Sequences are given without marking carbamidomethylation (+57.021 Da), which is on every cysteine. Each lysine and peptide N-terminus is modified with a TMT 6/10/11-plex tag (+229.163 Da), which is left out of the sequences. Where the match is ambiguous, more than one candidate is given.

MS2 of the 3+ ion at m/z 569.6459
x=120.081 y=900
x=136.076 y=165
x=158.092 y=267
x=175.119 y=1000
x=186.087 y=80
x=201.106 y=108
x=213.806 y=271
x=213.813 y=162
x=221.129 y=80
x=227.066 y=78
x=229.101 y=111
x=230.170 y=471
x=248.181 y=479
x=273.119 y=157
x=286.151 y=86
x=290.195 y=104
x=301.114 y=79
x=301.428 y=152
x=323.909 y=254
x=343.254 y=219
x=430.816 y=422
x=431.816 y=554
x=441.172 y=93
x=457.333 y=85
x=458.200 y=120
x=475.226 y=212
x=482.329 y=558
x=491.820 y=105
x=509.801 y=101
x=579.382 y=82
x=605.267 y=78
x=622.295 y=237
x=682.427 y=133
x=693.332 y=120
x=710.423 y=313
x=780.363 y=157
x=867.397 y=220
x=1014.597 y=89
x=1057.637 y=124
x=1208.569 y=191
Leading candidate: LRPMLSSAFGQDR (confidence 99%)
Mass error: +1.3 ppm; Share of listed intensity explained: 64%; Protein match: Calcium binding protein 1 (Cabp1, D3Z1M4); Species: Mus musculus; Observed mass: 1705.916 Da
Ions assigned:
120.081: Imm-F
158.092: y1-NH3
175.119: y1
186.087: int GQ
201.106: int PM-CO
229.101: int PM
230.170: cleaved tag
273.119: y2-NH3
290.195: b3-NH3 2+
301.114: int GQD
343.254: b1
458.200: y4-NH3
475.226: y4
482.329: b2-NH3
579.382: b3-NH3
605.267: y5-NH3
622.295: y5
693.332: y6
710.423: b4-NH3
780.363: y7
867.397: y8
1014.597: b7
1208.569: y11

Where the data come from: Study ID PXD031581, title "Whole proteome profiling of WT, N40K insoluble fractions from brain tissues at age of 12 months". The sample material stems from Mus musculus. Experimental condition: run type: fraction series; material: hippocampus; time: 12 months of age; extract: RIPA-insoluble fraction (8 M urea, 2% SDS); tmt mix: wild type and N40K transgenic; fraction: 30. The proteins underwent trypsin digestion. Recorded with HCD fragmentation (instrument: Q Exactive HF).